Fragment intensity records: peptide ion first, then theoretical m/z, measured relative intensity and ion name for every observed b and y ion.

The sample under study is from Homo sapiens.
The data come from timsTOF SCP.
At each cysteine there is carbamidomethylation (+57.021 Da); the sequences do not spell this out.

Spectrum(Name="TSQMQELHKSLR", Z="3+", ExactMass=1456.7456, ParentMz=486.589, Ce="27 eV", ions={
    1010.574: (4, "y8"),
    882.516: (4, "y7"),
    753.473: (17, "y6"),
    705.287: (39, "b6"),
    678.856: (33, "y11^2+"),
    642.324: (18, "b11^2+"),
    640.389: (54, "y5"),
    635.340: (63, "y10^2+"),
    571.311: (100, "y9^2+"),
    503.330: (44, "y4"),
    441.761: (39, "y7^2+"),
    375.235: (44, "y3"),
    320.698: (90, "y5^2+"),
    317.146: (30, "b3")
})

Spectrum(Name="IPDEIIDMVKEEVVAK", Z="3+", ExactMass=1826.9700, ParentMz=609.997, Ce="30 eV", ions={
    901.535: (28, "y8"),
    857.950: (58, "y15^2+"),
    809.424: (54, "y14^2+"),
    802.467: (55, "y7"),
    796.409: (19, "b7"),
    751.910: (66, "y13^2+"),
    706.853: (42, "b12^2+"),
    687.389: (53, "y12^2+"),
    674.372: (61, "y6"),
    630.847: (100, "y11^2+"),
    574.305: (61, "y10^2+"),
    568.298: (57, "b5"),
    545.329: (39, "y5"),
    455.214: (36, "b4"),
    416.287: (67, "y4")
})

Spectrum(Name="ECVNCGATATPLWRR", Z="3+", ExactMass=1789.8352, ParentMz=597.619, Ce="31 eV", ions={
    831.404: (23, "y14^2+"),
    751.388: (44, "y13^2+"),
    727.436: (19, "y5"),
    701.854: (100, "y12^2+"),
    663.223: (20, "b5"),
    644.833: (58, "y11^2+"),
    564.817: (23, "y10^2+"),
    536.307: (34, "y9^2+"),
    500.788: (25, "y8^2+"),
    414.746: (33, "y6^2+"),
    364.222: (41, "y5^2+"),
    290.081: (15, "b2")
})

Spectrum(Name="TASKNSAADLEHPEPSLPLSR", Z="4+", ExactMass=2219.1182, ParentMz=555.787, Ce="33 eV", ions={
    995.552: (25, "y9"),
    769.457: (32, "y7"),
    745.386: (37, "y13^2+"),
    731.368: (17, "b8"),
    726.342: (44, "b14^2+"),
    672.404: (47, "y6"),
    660.331: (14, "b7"),
    613.294: (56, "b12^2+"),
    589.294: (29, "b6"),
    585.372: (24, "y5"),
    566.809: (49, "y10^2+"),
    502.262: (6, "b5"),
    498.280: (100, "y9^2+"),
    472.288: (90, "y4"),
    385.232: (51, "y7^2+"),
    375.235: (64, "y3"),
    366.188: (62, "b8^2+"),
    262.151: (33, "y2"),
    236.648: (51, "y4^2+")
})

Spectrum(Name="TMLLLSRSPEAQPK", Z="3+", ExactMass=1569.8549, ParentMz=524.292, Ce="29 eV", ions={
    735.411: (26, "y13^2+"),
    669.891: (81, "y12^2+"),
    659.380: (67, "b6"),
    613.349: (49, "y11^2+"),
    600.326: (48, "b11^2+"),
    556.807: (79, "y10^2+"),
    459.264: (20, "b4"),
    443.261: (77, "y4"),
    346.180: (23, "b3"),
    244.166: (100, "y2"),
    233.095: (35, "b2")
})

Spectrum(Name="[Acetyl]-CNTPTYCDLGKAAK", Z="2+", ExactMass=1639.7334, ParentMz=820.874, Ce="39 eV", ions={
    1223.609: (51, "y11"),
    1126.556: (58, "y10"),
    862.445: (85, "y8"),
    702.414: (64, "y7"),
    616.240: (77, "b5"),
    587.388: (28, "y6"),
    474.303: (74, "y5"),
    418.139: (88, "b3"),
    417.282: (16, "y4"),
    317.091: (100, "b2"),
    289.187: (68, "y3"),
    218.150: (97, "y2")
})

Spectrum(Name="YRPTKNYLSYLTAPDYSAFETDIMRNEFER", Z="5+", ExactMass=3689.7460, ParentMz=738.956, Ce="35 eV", ions={
    1399.737: (12, "b11"),
    1123.589: (5, "b9"),
    1060.473: (31, "y17^2+"),
    1036.557: (5, "b8"),
    1011.947: (28, "y16^2+"),
    973.986: (21, "b16^2+"),
    954.433: (34, "y15^2+"),
    923.473: (41, "b7"),
    892.454: (34, "b15^2+"),
    872.902: (37, "y14^2+"),
    850.417: (27, "y6"),
    829.386: (100, "y13^2+"),
    793.867: (75, "y12^2+"),
    786.414: (78, "b13^2+"),
    760.410: (12, "b6"),
    750.896: (50, "b12^2+"),
    720.333: (30, "y11^2+"),
    700.372: (28, "b11^2+"),
    694.315: (12, "y5"),
    655.812: (39, "y10^2+"),
    646.367: (29, "b5"),
    643.830: (38, "b10^2+"),
    605.288: (13, "y9^2+"),
    580.273: (13, "y4"),
    562.298: (38, "b9^2+"),
    547.774: (69, "y8^2+"),
    518.782: (30, "b8^2+"),
    518.272: (25, "b4"),
    491.232: (38, "y7^2+"),
    462.240: (80, "b7^2+"),
    451.230: (34, "y3"),
    417.224: (51, "b3"),
    380.709: (28, "b6^2+"),
    320.172: (21, "b2")
})

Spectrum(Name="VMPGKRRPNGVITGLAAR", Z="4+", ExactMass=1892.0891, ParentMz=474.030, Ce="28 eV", ions={
    1068.616: (43, "y11"),
    971.563: (38, "y10"),
    800.499: (19, "y8"),
    732.417: (29, "b14^2+"),
    703.906: (43, "b13^2+"),
    701.430: (21, "y7"),
    690.913: (13, "y13^2+"),
    669.386: (25, "b6"),
    653.382: (14, "b12^2+"),
    596.840: (47, "b11^2+"),
    588.346: (71, "y6"),
    547.306: (95, "b10^2+"),
    534.812: (52, "y11^2+"),
    487.299: (100, "y5"),
    430.277: (53, "y4"),
    413.247: (47, "b7^2+"),
    317.193: (76, "y3"),
    246.156: (35, "y2")
})

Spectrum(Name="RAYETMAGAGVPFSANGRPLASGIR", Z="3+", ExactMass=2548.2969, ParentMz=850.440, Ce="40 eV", ions={
    1107.525: (47, "b11"),
    721.897: (15, "y14^2+"),
    713.430: (64, "y7"),
    621.299: (35, "b5"),
    504.732: (100, "b10^2+"),
    476.221: (65, "b9^2+"),
    345.224: (65, "y3")
})